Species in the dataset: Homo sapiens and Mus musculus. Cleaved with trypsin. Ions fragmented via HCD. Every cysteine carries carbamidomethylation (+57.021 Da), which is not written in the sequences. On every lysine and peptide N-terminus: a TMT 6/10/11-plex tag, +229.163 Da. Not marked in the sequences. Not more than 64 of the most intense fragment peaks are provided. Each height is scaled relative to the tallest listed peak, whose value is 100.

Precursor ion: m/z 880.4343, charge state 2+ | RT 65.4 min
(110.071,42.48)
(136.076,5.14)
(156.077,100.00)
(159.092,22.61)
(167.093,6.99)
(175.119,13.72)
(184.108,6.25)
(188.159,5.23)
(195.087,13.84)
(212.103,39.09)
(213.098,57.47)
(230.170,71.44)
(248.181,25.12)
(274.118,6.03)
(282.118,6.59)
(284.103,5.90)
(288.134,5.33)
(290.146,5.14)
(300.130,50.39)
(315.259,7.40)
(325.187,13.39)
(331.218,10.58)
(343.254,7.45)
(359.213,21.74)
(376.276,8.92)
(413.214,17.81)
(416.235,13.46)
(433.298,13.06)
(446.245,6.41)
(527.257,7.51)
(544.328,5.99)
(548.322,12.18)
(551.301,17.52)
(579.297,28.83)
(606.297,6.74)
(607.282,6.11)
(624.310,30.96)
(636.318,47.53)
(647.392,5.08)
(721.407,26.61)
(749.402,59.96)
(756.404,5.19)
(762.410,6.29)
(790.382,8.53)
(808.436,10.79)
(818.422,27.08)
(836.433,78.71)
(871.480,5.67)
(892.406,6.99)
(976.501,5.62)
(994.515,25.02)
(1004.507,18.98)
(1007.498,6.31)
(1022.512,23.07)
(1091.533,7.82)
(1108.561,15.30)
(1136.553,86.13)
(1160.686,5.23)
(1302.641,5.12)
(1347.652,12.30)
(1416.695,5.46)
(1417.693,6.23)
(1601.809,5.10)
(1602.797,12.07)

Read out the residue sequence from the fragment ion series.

Precursor m/z 880.4343, charge 2+, neutral mass 1758.854 Da.

y ladder as read from the C-terminus, with water plus a proton (19.018) as the base:
y1 156.077: +137.059 = H
y2 213.098: +57.021 = G
y3 300.130: +87.032 = S
y4 413.214: +113.084 = L/I
y5 527.257: +114.043 = N
y6 624.310: +97.053 = P
Subtract the last y ion from the whole peptide (MH+): 1135.55 = a gap, left open

b fragments, read from the N-terminus, starting with one proton (1.007):
b1 359.213: +358.206 = E with the terminal +229.16
b2 416.235: +57.022 = G
b3 579.297: +163.062 = Y
b4 636.318: +57.021 = G
b5 749.402: +113.084 = L/I
b6 836.433: +87.031 = S
b7 1022.512: +186.079 = W
b8 1136.553: +114.041 = N
b10 1347.652: +211.099 = possibly N + P

The match is EGYGLSWNPNLSGH (calculated mass 1758.853 Da). The steps do not tell L from I, so the letters chosen there are not shown by the ladders.

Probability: 0.99
Identified fragments: 110.07 [immonium H]; 136.08 [immonium Y]; 156.08 [y1]; 159.09 [immonium W]; 184.11 [int NP-CO]; 195.09 [y2-H2O]; 212.10 [int NP]; 213.10 [y2]; 230.17 [intact tag]; 274.12 [int SW]; 282.12 [y3-H2O]; 300.13 [y3]; 325.19 [int PNL]; 331.22 [a1]; 359.21 [b1]; 413.21 [y4]; 416.24 [b2]; 527.26 [y5]; 551.30 [a3]; 579.30 [b3]; 606.30 [y6-H2O]; 607.28 [y6-NH3]; 624.31 [y6]; 636.32 [b4]; 721.41 [a5]; 749.40 [b5]; 808.44 [a6]; 818.42 [b6-H2O]; 836.43 [b6]; 994.52 [a7]; 1004.51 [b7-H2O]; 1022.51 [b7]; 1108.56 [a8]; 1136.55 [b8]; 1347.65 [b10]